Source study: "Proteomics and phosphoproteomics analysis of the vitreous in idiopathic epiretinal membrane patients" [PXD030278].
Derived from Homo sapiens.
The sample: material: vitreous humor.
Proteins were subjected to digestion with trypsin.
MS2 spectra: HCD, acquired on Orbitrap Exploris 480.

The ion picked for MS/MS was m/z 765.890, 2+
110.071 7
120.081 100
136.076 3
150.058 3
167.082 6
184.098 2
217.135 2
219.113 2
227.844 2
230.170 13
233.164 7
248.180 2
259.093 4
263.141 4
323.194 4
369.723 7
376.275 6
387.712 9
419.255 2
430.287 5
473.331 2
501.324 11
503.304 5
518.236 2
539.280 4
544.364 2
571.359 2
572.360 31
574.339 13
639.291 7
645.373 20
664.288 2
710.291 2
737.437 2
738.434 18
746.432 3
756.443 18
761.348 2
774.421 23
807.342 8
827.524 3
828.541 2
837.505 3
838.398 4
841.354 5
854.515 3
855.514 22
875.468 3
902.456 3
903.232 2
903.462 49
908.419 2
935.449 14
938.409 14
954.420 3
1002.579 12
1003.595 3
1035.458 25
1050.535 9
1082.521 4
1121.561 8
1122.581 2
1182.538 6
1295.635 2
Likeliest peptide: (tmt)-TATAAEEFAFLM (secure)
Modified residues: a TMT 6/10/11-plex tag on the N-terminus | Calculated mass: 1529.7639 Da | Share of listed intensity explained: 46% | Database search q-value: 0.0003 | Protein: Retinol-binding protein 3 (RBP3, P10745) | Location: 545-556 | Observed mass: 1529.765 Da
Marked peaks:
* 120.081 = immonium F
* 150.058 = y1
* 219.113 = internal FA
* 230.170 = whole tag
* 259.093 = internal EE
* 263.141 = y2
* 503.304 = b3
* 574.339 = b4
* 645.373 = b5
* 774.421 = b6
* 875.468 = a7
* 903.462 = b7
* 1050.535 = b8
* 1121.561 = b9
* 1182.538 = y11-H2O